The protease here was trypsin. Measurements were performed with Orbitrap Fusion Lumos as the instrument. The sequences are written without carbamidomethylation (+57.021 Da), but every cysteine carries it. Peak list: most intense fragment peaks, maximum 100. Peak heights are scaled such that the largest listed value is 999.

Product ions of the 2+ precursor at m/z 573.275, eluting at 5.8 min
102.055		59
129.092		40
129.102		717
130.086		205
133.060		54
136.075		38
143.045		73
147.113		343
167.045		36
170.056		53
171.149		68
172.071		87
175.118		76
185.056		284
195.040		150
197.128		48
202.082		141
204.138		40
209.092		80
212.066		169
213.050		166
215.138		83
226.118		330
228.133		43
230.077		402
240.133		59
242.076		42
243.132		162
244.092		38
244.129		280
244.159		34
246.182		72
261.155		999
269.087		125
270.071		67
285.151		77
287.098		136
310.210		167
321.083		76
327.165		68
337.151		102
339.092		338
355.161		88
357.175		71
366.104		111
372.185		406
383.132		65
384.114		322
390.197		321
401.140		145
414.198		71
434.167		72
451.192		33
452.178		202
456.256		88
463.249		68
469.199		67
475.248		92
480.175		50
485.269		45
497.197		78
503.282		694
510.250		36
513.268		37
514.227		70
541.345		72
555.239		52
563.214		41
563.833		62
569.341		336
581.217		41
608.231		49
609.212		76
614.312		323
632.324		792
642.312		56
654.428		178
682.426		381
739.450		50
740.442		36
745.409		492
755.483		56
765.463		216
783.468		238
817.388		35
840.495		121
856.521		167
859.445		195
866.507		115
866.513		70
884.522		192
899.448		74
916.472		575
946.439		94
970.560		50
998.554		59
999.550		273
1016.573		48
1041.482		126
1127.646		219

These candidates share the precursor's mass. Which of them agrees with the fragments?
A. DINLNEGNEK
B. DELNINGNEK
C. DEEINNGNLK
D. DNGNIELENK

D fits best. b and y ions matched: 2 for A, 2 for B, 1 for C and 12 for D.

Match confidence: very strong
Peak annotations: 261.155 y2; 632.324 y5; 129.102 y1-H2O; 503.282 y4; 916.472 y8; 745.409 y6; 372.185 y3-H2O; 230.077 b2; 147.113 y1; 614.312 y5-H2O; 384.114 b4-NH3; 390.197 y3; 244.129 y2-NH3; 130.086 y1-NH3; 859.445 y7; 212.066 b2-H2O; 213.050 b2-NH3; 243.132 int(IE); 401.140 b4; 202.082 a2; 287.098 b3; 269.087 b3-H2O; 172.071 int(NG); 215.138 int(IE-CO); 497.197 b5-NH3; 899.448 y8-NH3; 414.198 int(GNIE); 357.175 int(NIE); 514.227 b5; 270.071 b3-NH3; 383.132 b4-H2O; 102.055 immonium E; 485.269 y4-H2O; 228.133 int(NI); 244.092 int(EN)